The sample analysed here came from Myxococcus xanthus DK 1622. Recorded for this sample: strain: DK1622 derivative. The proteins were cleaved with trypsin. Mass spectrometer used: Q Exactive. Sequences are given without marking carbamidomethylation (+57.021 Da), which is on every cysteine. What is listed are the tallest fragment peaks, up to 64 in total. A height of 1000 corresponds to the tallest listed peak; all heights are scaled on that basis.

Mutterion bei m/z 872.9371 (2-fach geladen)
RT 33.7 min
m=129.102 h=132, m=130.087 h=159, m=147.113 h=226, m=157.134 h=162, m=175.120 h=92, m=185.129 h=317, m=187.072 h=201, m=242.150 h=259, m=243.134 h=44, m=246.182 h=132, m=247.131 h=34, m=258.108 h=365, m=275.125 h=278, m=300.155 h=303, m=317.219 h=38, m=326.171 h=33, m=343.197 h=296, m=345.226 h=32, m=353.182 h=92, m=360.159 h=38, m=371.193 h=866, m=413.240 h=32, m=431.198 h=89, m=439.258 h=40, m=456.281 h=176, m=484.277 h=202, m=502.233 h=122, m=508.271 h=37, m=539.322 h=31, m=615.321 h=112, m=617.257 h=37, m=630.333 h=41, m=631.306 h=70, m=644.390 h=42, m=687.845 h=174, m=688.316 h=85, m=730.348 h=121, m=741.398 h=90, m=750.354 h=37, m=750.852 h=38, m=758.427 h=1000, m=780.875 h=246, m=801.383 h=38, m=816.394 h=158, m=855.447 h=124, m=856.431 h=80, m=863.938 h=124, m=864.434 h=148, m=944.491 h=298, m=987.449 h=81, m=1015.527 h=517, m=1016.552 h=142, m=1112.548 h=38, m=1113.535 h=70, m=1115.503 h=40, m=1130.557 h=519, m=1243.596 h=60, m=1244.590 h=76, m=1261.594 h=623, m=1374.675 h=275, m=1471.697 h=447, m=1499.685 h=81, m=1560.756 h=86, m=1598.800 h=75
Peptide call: LAGEIMDAAN[Deamidated]NRGNAVK
Confidence: 99%
Other possibilities: none
Modified residues: deamidation on N10 | Formula: C71H121N23O26S | Precursor mass error: +1.3 ppm | Intensity explained: 89% | Bonds covered: 13 of 16 | Precursor neutral mass: 1743.860 Da | Order not shown by the fragments: A9-N10, R12-N14
Peak identities: 147.11 -> y1, 246.18 -> y2, 317.22 -> y3, 644.39 -> y6, 758.43 -> y7, 944.49 -> y9, 1015.53 -> y10, 508.27 -> y10^2+, 1130.56 -> y11, 1261.59 -> y12, 631.31 -> y12^2+, 1374.68 -> y13, 687.85 -> y13^2+, 1560.76 -> y15, 780.88 -> y15^2+, 816.39 -> y16^2+, 185.13 -> b2, 242.15 -> b3, 371.19 -> b4, 484.28 -> b5, 615.32 -> b6, 730.35 -> b7, 801.38 -> b8, 987.45 -> b10, 1499.69 -> b15, 750.35 -> b15^2+, 129.10 -> y1-H2O, 130.09 -> y1-NH3, 741.40 -> y7-NH3, 856.43 -> y8-NH3, 1112.55 -> y11-H2O, 1113.54 -> y11-NH3, 1243.60 -> y12-H2O, 353.18 -> b4-H2O, 157.13 -> a2, 343.20 -> a4, 456.28 -> a5, 1471.70 -> a15, 863.94 -> precursor-H2O^2+, 187.07 -> GE internal, 243.13 -> EI internal, 258.11 -> AGE internal, 300.16 -> GEI internal, 360.16 -> IMD internal, 431.20 -> GEIM internal, 750.85 -> b15^2+ 13C, 864.43 -> precursor-H2O^2+ 13C, 1244.59 -> y12-H2O 13C